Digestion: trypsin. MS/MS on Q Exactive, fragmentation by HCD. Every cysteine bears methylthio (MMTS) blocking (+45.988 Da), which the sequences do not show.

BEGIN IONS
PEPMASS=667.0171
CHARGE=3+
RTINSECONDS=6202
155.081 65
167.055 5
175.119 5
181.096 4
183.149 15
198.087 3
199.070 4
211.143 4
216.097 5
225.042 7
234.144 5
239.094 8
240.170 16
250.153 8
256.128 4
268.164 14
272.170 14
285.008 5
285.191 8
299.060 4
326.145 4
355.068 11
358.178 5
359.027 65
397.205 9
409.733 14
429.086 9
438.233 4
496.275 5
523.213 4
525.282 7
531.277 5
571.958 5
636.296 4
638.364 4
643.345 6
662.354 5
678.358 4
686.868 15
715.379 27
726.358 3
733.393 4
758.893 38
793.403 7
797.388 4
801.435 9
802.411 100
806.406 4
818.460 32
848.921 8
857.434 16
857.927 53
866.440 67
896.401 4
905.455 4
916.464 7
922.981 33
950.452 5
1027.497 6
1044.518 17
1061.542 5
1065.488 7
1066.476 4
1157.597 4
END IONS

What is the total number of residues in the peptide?
It has 18 residues.

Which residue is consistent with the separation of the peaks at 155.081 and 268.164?
The spacing of 113.083 matches leucine or isoleucine (L/I), whose residue mass is 113.084.

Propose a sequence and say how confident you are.
GPIQSSGPTIQDYLNRPR
Confidence: confident, 99%
Next best: none

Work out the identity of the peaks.
m/z 175.119: y1
m/z 272.170: y2
m/z 818.460: y6
m/z 409.733: y6 2+
m/z 1061.542: y8
m/z 531.277: y8 2+
m/z 686.868: y11 2+
m/z 715.379: y12 2+
m/z 758.893: y13 2+
m/z 802.411: y14 2+
m/z 866.440: y15 2+
m/z 922.981: y16 2+
m/z 155.081: b2
m/z 268.164: b3
m/z 525.282: y4-NH3
m/z 638.364: y5-NH3
m/z 801.435: y6-NH3
m/z 916.464: y7-NH3
m/z 1044.518: y8-NH3
m/z 1157.597: y9-NH3
m/z 678.358: y11-NH3 2+
m/z 793.403: y14-H2O 2+
m/z 857.434: y15-H2O 2+
m/z 857.927: y15-NH3 2+
m/z 250.153: b3-H2O
m/z 240.170: a3
m/z 183.149: PI-CO internal
m/z 198.087: QS-H2O internal
m/z 211.143: PI internal
m/z 216.097: QS internal
m/z 256.128: GPT internal

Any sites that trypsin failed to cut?
There are none.

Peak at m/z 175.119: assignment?
That peak, m/z 175.119, is y1: the last residue (R), charge 1+.

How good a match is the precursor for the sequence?
The m/z should be 667.0167 in theory, so the error is +0.6 ppm.

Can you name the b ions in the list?
b2 and b3.